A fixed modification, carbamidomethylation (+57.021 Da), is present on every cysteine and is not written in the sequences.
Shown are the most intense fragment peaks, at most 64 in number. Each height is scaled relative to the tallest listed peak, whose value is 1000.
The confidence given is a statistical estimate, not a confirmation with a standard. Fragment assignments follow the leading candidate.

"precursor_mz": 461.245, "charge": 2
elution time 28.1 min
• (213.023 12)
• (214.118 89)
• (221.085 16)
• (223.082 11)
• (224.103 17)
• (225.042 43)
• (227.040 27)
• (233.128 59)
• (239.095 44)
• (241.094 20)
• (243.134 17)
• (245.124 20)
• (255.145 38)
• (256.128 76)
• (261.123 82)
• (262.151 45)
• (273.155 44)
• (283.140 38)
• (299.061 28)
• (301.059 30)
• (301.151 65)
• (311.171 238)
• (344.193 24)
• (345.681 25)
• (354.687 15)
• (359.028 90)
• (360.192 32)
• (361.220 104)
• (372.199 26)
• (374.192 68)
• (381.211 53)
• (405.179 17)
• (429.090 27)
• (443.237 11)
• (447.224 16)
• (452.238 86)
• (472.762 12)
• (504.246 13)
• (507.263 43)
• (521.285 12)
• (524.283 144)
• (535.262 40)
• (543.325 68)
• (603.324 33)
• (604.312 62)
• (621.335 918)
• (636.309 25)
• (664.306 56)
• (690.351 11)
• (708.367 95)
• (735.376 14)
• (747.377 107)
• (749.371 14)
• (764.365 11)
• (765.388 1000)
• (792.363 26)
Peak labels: b3 214.118 | internal PY-CO 233.128 | y2-NH3 245.124 | internal PY 261.123 | y2 262.151 | a4 273.155 | b4-H2O 283.140 | b4 301.151 | y5²⁺ 311.171 | y3-NH3 344.193 | y6-H2O²⁺ 345.681 | y6²⁺ 354.687 | internal PYV 360.192 | y3 361.220 | y7-H2O²⁺ 374.192 | internal GSPY 405.179 | internal SPYV 447.224 | parent-H2O²⁺ 452.238 | y4 524.283 | y5-H2O 603.324 | y5-NH3 604.312 | y5 621.335 | y6-H2O 690.351 | y6 708.367 | y7 765.388
Putative peptide: GVGSPYVSR
ID confidence: very strong
Chemical formula: C40H64N12O13; Calculated monoisotopic mass: 920.4716 Da; Cleavages seen: 6 of 8; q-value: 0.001; Organism: Homo sapiens; Precursor neutral mass: 920.475 Da; Specificity: one end was not made by the enzyme

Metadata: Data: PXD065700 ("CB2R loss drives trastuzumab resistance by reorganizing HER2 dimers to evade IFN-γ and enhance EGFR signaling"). The material is from Homo sapiens. Experimental condition: strain: HEK293T; material: cells; genotype: HER2 and HA-CB2R overexpression. The peptides result from digestion with trypsin. Peptides were fragmented with HCD and the spectra were recorded on Q Exactive.